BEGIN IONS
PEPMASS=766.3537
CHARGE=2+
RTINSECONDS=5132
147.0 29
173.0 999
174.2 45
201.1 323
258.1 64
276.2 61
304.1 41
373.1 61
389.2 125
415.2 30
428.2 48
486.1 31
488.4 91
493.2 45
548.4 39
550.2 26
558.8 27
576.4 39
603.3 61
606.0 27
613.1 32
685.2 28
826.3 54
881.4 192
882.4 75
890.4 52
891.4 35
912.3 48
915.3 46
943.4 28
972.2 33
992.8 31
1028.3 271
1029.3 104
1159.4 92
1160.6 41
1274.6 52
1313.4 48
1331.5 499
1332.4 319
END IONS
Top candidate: TVGDMFDYDVLEK (prob. 0.99)
Calculated monoisotopic mass: 1530.6912 Da
Precursor mass error: +1.1 ppm
Precursor neutral mass: 1530.693 Da
Order not fixed by the main ion series: T1-V2, D7-Y8
Annotation: 147.0 (y1) | 276.2 (y2) | 389.2 (y3) | 488.4 (y4) | 603.3 (y5) | 881.4 (y7) | 1028.3 (y8) | 1159.4 (y9) | 1274.6 (y10) | 1331.5 (y11) | 201.1 (b2) | 373.1 (b4) | 1313.4 (y11-H2O) | 486.1 (b5-H2O) | 173.0 (a2) | 882.4 (y7 13C) | 1029.3 (y8 13C) | 1332.4 (y11 13C)

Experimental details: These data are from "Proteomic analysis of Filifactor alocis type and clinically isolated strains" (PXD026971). Source species: Filifactor alocis. The sample: material: cells; medium: fastidious anaerobe agar; time: 3 days; extract: tryptic digest (PreOmics iST). Protease: trypsin. Mass spectrometer: Orbitrap Fusion. Fragmentation method: HCD. Low-resolution MS/MS; allow 0.5 m/z on fragment masses.